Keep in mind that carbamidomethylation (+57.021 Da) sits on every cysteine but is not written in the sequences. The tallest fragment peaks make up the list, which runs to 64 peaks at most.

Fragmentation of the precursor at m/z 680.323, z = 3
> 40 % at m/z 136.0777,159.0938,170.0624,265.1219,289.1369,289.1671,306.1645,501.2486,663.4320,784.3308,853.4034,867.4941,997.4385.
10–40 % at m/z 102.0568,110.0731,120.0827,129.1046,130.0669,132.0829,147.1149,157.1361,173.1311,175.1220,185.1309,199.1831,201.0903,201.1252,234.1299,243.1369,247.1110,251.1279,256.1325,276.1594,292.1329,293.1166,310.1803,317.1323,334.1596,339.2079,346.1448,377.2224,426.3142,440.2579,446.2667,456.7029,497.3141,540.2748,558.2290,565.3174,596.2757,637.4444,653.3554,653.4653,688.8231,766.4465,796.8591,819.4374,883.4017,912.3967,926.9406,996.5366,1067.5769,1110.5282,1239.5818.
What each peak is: no ion series assigned
Best candidate: unidentified
Neutral mass: 2037.947 Da

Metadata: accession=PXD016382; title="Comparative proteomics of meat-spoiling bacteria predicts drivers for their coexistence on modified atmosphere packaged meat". Proteins were cut into peptides with trypsin. Tandem mass spectra were obtained on Q Exactive HF-X by means of HCD fragmentation.